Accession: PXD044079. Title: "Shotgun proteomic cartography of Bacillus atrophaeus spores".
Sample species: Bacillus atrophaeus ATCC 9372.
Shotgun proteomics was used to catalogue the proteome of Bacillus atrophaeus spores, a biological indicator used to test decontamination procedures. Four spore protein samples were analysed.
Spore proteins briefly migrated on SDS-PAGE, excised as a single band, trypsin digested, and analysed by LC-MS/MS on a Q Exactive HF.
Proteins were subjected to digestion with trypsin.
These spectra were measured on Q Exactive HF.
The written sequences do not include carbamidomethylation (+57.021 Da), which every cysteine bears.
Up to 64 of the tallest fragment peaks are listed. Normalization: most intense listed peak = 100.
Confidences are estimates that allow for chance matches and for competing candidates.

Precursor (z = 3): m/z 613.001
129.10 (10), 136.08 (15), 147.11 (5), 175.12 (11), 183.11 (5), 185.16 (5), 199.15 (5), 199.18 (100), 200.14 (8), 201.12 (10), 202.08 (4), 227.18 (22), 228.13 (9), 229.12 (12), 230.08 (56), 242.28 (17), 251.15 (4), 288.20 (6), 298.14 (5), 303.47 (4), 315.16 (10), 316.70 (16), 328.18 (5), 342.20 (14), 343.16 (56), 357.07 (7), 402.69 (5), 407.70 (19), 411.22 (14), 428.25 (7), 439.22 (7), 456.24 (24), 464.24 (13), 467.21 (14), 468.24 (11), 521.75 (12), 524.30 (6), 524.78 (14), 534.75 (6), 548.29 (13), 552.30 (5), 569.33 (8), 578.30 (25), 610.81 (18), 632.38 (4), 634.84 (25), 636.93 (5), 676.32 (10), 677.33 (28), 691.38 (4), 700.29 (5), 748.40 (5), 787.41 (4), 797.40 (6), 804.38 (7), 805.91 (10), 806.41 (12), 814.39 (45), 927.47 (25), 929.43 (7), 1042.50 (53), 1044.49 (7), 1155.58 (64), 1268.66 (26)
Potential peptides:
1. LIDNIIIDIHEMERI, probability 99%
Modified residues: none; Matched intensity: 74%; Bonds covered: 11 of 14; Organism: Bacillus atrophaeus; Observed mass: 1835.981 Da; Stretches of unproven order: M12-E13, R14-I15
Matched peaks:
129.10 10 unknown
136.08 15 unknown
147.11 5 unknown
175.12 11 unknown
183.11 5 unknown
185.16 5 unknown
199.15 5 unknown
199.18 100 a2
200.14 8 internal NI-CO
201.12 10 internal ID-CO
202.08 4 internal DN-CO
227.18 22 b2
228.13 9 internal NI
229.12 12 internal ID
230.08 56 internal DN
242.28 17 unknown
251.15 4 internal IH
288.20 6 y2
298.14 5 unknown
303.47 4 unknown
315.16 10 unknown
316.70 16 unknown
328.18 5 unknown
342.20 14 b3
343.16 56 internal IDN
357.07 7 unknown
402.69 5 unknown
407.70 19 y6(2+)
411.22 14 unknown
428.25 7 a4
439.22 7 b4-NH3
456.24 24 b4
464.24 13 y7(2+)
467.21 14 unknown
468.24 11 unknown
521.75 12 y8(2+)
524.30 6 unknown
524.78 14 unknown
534.75 6 unknown
548.29 13 y4
552.30 5 b5-NH3
569.33 8 b5
578.30 25 y9(2+)
610.81 18 unknown
632.38 4 unknown
634.84 25 y10(2+)
636.93 5 unknown
676.32 10 unknown
677.33 28 y5
691.38 4 y11(2+)
700.29 5 unknown
748.40 5 y12(2+)
787.41 4 unknown
797.40 6 y13-NH3(2+)
804.38 7 unknown
805.91 10 y13(2+)
806.41 12 y13(2+) isotope
814.39 45 y6
927.47 25 y7
929.43 7 unknown
1042.50 53 y8
1044.49 7 unknown
1155.58 64 y9
1268.66 26 y10